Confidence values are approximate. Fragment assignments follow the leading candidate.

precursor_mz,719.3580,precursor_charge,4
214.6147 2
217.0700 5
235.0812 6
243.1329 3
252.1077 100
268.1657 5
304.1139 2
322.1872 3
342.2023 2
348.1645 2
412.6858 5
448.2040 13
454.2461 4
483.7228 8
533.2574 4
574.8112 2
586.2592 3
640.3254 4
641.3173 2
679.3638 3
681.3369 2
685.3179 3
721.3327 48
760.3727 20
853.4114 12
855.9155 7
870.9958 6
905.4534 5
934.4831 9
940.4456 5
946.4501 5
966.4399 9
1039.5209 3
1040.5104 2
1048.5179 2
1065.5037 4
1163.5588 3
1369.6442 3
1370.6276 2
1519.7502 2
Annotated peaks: 940.4456 is y9 | 1039.5209 is y10 +V | 1369.6442 is y13 +SNE | 685.3179 is y13^2 | 855.9155 is y16^2 +LEV | 905.4534 is y17^2 +V | 348.1645 is b6^2 | 412.6858 is b7^2 +E | 448.2040 is b8^2 +A | 966.4399 is b9 +A | 483.7228 is b9^2 | 1065.5037 is b10 +V | 533.2574 is b10^2 | 342.2023 is internal VLE
First choice: RHESNAEAAVVLEVSNEVDGGFSSSRK (confidence 90%)
Mods: none
Formula: C119H192N38O45
Error: +4.4 ppm
Source protein: Breast cancer type 1 susceptibility protein homolog (Brca1, P48754)
Residues: 399-425
Order not fixed by the main ion series: R1-A6, L12-V14, S15-E17, D19-K27
Further peaks fit a co-eluting peptide: APVWWPMKDNPGTTTASTAK (3+, m/z 720.36): 268.1657 is b3 | 454.2461 is b4 | 640.3254 is b5 | 679.3638 is y7 | 934.4831 is y10 | 1163.5588 is y12 | 1519.7502 is y15

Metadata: Organism: Mus musculus. Experimental condition: material: nuclear extract; extract: GFP-trap immunoprecipitate. Protease for the digest: trypsin. Acquisition: HCD on Q Exactive HF-X.